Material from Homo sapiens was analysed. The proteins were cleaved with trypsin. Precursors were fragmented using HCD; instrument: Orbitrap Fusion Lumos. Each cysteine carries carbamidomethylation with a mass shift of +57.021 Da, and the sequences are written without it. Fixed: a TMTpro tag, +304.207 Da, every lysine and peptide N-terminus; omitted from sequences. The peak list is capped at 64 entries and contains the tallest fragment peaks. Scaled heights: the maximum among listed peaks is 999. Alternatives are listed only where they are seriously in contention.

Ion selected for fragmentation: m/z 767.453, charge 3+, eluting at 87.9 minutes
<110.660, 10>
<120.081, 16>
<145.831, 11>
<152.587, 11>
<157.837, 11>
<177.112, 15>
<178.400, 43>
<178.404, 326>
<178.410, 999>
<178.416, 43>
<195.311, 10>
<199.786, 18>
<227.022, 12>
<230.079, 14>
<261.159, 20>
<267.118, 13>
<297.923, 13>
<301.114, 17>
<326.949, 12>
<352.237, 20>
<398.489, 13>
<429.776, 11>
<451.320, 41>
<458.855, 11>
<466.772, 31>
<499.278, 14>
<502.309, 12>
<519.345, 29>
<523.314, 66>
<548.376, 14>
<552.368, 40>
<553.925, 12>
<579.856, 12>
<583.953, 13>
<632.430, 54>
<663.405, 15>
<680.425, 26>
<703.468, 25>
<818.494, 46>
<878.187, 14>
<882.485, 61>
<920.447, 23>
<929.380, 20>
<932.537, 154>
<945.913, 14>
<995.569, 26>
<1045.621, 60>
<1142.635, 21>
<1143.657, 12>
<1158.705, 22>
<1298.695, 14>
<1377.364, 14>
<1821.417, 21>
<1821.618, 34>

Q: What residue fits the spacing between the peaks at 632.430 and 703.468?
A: For a gap of 71.038, the match is alanine (A), with residue mass 71.037.

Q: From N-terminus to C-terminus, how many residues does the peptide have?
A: Number of residues: 15.

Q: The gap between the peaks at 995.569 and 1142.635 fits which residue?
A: The residue matching the gap of 147.066 is phenylalanine (F), residue mass 147.068.

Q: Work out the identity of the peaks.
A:
  451.320 y_1 +K
  552.368 y_2 +T
  680.425 y_3 +Q
  882.485 y_5 +SD
  995.569 y_6 +L
  1142.635 y_7 +F
  519.345 b_2 +TI
  632.430 b_3 +I
  703.468 b_4 +A
  818.494 b_5 +D
  932.537 b_6 +N
  1045.621 b_7 +I
  1158.705 b_8 +I
  663.405 y_3-NH3
  301.114 int. ADN
  120.081 immonium F

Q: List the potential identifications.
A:
- TIIADNIIFLSDQTK - 99%

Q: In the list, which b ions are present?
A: b2, b3, b4, b5, b6, b7 and b8.

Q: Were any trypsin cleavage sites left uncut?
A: There are none.

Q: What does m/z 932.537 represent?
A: m/z 932.537 is identified as b_6, representing the first 6 residues (TIIADN), charge 1+.